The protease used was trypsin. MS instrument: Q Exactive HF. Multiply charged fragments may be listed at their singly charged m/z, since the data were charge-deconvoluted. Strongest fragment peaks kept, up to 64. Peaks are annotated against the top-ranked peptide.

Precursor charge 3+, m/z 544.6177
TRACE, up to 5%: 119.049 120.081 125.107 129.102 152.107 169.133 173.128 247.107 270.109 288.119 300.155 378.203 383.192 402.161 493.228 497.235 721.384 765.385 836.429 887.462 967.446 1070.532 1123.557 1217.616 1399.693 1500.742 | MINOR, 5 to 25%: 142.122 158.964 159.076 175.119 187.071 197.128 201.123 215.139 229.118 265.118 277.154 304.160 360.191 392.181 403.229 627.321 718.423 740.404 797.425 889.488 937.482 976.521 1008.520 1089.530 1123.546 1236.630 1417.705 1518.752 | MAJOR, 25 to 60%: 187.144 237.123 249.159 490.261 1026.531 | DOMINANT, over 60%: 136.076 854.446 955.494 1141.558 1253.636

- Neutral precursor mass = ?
  By the relation M = (m/z − 1.00728) × 3, M is 1630.831 Da.

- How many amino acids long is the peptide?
  It contains 15 residues.

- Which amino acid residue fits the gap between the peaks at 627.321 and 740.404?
  The interval measures 113.083 and matches leucine or isoleucine (L/I), residue mass 113.084.

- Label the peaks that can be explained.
  175.119	y1
304.160	y2
403.229	y3
490.261	y4
627.321	y5
740.404	y6
797.425	y7
854.446	y8
955.494	y9
1026.531	y10
1141.558	y11
1417.705	y13
1518.752	y14
215.139	b2
378.203	b3
237.123	y4-NH3++
836.429	y8-H2O
937.482	y9-H2O
1008.520	y10-H2O
1123.546	y11-H2O
1236.630	y12-H2O
1399.693	y13-H2O
1500.742	y14-H2O
197.128	b2-H2O
360.191	b3-H2O
187.144	a2
159.076	int TG
187.071	int DA
201.123	int LD-CO
229.118	int LD
247.107	int TY-H2O
249.159	int YL-CO
265.118	int TY
270.109	int DAT-H2O
277.154	int YL
288.119	int DAT
300.155	int LDA
392.181	int YLD
493.228	int TYLD
136.076	imm(Y)

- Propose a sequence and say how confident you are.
  ITYLDATGGLHSVER
Reliability: 99%
Other candidates: -